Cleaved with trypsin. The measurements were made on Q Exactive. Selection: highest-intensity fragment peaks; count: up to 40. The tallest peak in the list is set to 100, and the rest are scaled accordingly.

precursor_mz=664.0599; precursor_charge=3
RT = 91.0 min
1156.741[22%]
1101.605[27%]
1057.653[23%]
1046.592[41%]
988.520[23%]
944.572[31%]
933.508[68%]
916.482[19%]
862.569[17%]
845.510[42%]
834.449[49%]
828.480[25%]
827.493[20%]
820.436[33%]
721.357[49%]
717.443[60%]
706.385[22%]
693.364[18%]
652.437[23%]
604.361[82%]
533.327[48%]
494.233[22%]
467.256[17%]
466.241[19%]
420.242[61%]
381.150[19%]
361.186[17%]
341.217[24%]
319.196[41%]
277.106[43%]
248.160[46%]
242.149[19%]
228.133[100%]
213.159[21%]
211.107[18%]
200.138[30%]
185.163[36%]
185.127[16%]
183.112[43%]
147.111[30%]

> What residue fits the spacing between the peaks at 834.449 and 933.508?
Difference 99.059, in line with valine (V) (residue mass 99.068).

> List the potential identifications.
INIENHLVLVQLALTATK
Posterior probability: 0.99
Other contenders: none close

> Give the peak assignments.
147.111  y1
248.160  y2
319.196  y3
420.242  y4
533.327  y5
604.361  y6
717.443  y7
845.510  y8
944.572  y9
1057.653  y10
228.133  b2
341.217  b3
721.357  b6
361.186  b6++
834.449  b7
933.508  b8
467.256  b8++
1046.592  b9
827.493  y8-H2O
828.480  y8-NH3
211.107  b2-NH3
916.482  b8-NH3
200.138  a2
693.364  a6
185.127  LA internal
185.163  LV-CO internal
213.159  LV internal
242.149  QL internal
381.150  ENH internal
494.233  IENH internal

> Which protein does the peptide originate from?
Uncharacterized protein (NITMOv2_3920, A0A0K2GH70), residues 34 to 51.